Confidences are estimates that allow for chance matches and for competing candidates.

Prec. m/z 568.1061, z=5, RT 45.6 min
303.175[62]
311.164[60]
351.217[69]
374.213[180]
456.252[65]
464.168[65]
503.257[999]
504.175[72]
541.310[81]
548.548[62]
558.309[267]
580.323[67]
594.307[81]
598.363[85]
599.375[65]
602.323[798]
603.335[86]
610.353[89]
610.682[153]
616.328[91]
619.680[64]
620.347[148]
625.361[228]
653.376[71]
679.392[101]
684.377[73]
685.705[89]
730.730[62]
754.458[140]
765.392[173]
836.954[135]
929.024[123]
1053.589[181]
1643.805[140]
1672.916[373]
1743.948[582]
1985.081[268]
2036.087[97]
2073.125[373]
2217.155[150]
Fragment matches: 303.175: y2 +QR, 374.213: y3 +A, 503.257: y4 +E, 602.323: y5 +V, 765.392: y6 +Y, 1643.805: y15, 456.252: b4, 754.458: b7 +AVK, 1672.916: b17, 836.954: b17++, 558.309: b17+++, 1743.948: b18 +A, 929.024: b19++ +I, 619.680: b19+++, 1985.081: b20 +Q, 2217.155: b22-H2O
Proposed sequence: RGLEAVKPGATLGDIGHAIQSYVEAQR (prob. 90%)
Modifications: none
Molecular formula: C123H202N38O39
Calculated mass: 2835.4991 Da
Intensity explained: 64%
Organism: Caulobacter vibrioides
Order not fixed by the main ion series: R1-E4, A5-K7, P8-L12, G13-H17, Q26-R27

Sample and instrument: The sample was obtained from Caulobacter vibrioides NA1000. Sample details: strain: NA1000; material: whole cells. The proteins underwent trypsin digestion. The data come from timsTOF Pro.